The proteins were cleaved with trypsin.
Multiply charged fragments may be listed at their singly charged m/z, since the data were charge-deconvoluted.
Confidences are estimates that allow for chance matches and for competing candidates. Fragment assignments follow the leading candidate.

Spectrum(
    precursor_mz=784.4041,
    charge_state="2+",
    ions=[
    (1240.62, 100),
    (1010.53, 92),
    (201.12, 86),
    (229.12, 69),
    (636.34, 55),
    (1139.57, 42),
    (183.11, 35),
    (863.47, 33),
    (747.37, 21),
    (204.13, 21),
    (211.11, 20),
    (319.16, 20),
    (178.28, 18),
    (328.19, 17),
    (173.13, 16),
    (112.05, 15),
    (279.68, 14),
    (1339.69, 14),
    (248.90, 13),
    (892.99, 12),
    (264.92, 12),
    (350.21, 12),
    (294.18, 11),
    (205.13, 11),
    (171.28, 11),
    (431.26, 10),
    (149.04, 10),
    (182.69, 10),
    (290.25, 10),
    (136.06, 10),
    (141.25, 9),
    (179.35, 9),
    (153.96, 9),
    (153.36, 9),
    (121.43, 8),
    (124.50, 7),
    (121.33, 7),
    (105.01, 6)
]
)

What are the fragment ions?
204.13 is y2 +GK, 319.16 is y3 +D, 636.34 is y6 +GFL, 863.47 is y8 +VQ, 1010.53 is y9 +F, 1139.57 is y10 +E, 1240.62 is y11 +T, 1339.69 is y12 +V, 229.12 is b2 +EV, 328.19 is b3 +V, 747.37 is y7-NH3, 211.11 is b2-H2O, 201.12 is a2

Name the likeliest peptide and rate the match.
EVVTEFVQGFLDGK
Conf.: 99%

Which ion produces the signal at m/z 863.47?
The signal at m/z 863.47 is annotated y8: the last 8 residues (VQGFLDGK), charge 1+.

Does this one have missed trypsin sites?
No, none.